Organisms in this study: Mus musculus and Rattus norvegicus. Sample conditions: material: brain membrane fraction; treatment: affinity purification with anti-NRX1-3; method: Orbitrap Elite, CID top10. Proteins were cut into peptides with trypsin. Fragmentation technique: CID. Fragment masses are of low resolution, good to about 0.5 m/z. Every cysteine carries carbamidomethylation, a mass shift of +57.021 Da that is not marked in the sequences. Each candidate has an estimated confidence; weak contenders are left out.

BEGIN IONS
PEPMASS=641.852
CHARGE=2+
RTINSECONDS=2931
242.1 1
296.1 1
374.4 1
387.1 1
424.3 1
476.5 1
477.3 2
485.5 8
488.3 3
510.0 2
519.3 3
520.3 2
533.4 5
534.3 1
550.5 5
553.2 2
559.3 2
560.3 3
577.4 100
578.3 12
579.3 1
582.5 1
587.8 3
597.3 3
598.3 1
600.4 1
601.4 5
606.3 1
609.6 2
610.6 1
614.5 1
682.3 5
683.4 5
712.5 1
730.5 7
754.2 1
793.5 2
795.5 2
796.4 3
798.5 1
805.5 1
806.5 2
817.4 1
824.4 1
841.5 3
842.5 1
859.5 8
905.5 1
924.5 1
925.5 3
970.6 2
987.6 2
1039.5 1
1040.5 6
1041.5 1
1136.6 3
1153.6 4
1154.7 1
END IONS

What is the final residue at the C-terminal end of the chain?
Lysine, written K.

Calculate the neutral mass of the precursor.
Taking the proton mass 1.00728 off the m/z and then multiplying by 2 gives 1281.689 Da.

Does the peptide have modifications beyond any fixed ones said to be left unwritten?
Yes, record cyclisation to pyroglutamate on the N-terminus.

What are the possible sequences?
(-17.03)-QAIQEELNKVK
Probability: 99%

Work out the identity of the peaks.
488.3: y4
519.3: b9 2+
553.2: b5
577.4: y10-H2O 2+
601.4: y5
682.3: b6
730.5: y6
841.5: y7-H2O
859.5: y7
970.6: y8-NH3
1136.6: b10
1153.6: y10-H2O

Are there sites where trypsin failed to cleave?
missed=1; after K9.